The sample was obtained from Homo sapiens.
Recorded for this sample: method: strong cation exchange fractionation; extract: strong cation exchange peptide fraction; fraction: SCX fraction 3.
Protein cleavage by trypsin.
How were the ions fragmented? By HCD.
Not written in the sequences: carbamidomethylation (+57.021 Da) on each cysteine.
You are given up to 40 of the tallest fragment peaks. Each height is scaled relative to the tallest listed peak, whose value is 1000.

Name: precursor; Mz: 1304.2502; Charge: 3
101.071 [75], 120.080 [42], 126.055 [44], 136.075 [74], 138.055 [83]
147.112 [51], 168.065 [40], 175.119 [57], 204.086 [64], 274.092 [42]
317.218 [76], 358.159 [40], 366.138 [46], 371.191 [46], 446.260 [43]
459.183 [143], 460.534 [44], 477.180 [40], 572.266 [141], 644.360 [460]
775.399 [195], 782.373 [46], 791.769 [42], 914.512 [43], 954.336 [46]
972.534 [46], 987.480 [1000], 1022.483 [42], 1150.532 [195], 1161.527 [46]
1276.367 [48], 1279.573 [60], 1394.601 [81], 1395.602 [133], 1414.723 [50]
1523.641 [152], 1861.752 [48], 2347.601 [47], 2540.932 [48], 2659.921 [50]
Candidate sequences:
* SNQELSEQGTSFSQTCLTQFLEDEYPDMPTEGIK via the M+1 peak, probability 90%
Molecular formula: C166H253N41O64S2
Monoisotopic mass: 3908.7244 Da
Share of listed intensity explained: 70%
Bond coverage: 12 of 33
From protein: Large ribosomal subunit protein mL44 (MRPL44, Q9H9J2)
Position in protein: 121-154
Organism: Homo sapiens
Marked peaks:
- y9, 987.480
- y6, 644.360
- y7, 775.399
- y10, 1150.532
- b4, 459.183
- b5, 572.266
- b13, 1395.602
- y12, 1394.601
- y3, 317.218
- imm. Q, 101.071
- imm. Y, 136.075
- y11, 1279.573
- y1, 147.112
- int. QEL, 371.191
- y4, 446.260
- imm. F, 120.080
- int. LED, 358.159